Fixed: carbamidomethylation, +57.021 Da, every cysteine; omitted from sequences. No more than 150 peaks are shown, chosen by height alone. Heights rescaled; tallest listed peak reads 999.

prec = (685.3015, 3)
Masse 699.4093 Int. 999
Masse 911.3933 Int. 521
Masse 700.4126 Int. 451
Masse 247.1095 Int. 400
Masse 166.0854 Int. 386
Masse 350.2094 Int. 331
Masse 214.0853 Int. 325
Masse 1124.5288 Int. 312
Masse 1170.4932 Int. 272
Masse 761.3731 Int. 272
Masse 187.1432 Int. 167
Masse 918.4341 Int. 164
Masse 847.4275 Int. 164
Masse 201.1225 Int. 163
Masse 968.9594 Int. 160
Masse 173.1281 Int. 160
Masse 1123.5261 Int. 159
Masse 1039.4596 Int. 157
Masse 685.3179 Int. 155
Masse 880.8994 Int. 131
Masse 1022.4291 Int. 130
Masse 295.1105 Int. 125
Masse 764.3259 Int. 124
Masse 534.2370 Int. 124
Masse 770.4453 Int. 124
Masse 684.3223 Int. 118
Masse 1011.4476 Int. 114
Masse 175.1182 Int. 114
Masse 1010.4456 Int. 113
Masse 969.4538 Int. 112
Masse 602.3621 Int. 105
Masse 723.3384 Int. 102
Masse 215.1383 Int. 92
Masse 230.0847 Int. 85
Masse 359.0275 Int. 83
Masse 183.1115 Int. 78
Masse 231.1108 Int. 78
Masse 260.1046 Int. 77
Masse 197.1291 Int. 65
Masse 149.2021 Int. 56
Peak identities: y1 175.1182 | y6 602.3621 | y7 699.4093 | y7^2+ 350.2094 | y8 770.4453 | b2 295.1105 | b2-64 231.1108 | y7 isotope 700.4126
Likeliest peptide: FM[Oxidation]CPCHGSQYAPTGAVVR
Reliability: highly likely, 90%
PTMs: oxidation on M2
Theoretical neutral mass: 2052.8968 Da
Error: -6.9 ppm
Bonds covered: 5 of 17
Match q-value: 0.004
Observed mass: 2052.883 Da
Order taken from the database: F1-M2, C3-Y10, T13-V17

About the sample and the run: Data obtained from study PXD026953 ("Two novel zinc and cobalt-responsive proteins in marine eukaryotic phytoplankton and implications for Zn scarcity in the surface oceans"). Proteolysis: trypsin. Instrument: Q Exactive.